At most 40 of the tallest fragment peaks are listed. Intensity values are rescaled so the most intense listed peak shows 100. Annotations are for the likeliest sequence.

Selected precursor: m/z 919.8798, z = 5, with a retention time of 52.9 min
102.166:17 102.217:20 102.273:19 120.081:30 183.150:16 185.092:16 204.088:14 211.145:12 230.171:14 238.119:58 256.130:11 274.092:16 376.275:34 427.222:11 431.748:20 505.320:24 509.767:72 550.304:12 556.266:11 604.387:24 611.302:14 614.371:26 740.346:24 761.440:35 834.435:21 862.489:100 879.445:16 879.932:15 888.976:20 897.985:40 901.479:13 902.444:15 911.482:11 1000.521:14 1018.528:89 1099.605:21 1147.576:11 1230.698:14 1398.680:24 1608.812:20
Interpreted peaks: 376.275 [y1 +K(+229.16)], 505.320 [y2 +E], 604.387 [y3 +V], 834.435 [y5 +N(+0.98)D], 1018.528 [y7 +PS], 509.767 [y7(2+)], 1147.576 [y8 +E], 879.445 [y14(2+)], 614.371 [b4], 761.440 [b5 +F], 862.489 [b6 +T], 1230.698 [b10], 1000.521 [y7-H2O], 1099.605 [b9-H2O], 183.150 [int. LP-CO], 185.092 [int. PS], 211.145 [int. LP], 238.119 [int. PAS-H2O], 256.130 [int. PAS], 427.222 [int. PSLE], 556.266 [int. PSLEE], 611.302 [int. PSPSLE], 120.081 [imm F], 230.171 [tag ion]
Top hit: (+229.16)-STPVFTPASLPIPSQPEFSHDIFIPSPSLEEPSN(+0.98)DVEK(+229.16) (0.85)
Molecular formula: C204[13C]8H322N44[15N]2O67; Mass error: +4.6 ppm; Intensity explained: 70%; Bond coverage: 11 of 37; Protein match: TP53-binding protein 1 (Tp53bp1, F1M842); Taxon: Rattus norvegicus

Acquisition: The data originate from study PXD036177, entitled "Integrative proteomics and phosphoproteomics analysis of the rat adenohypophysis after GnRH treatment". Sample origin: Rattus norvegicus. Experimental condition: material: adenohypophysis; multiplexed conditions: negative control and GnRH (gonadorelin) treated. Proteins were subjected to digestion with trypsin. Fragmentation by HCD; spectra measured on Q Exactive HF.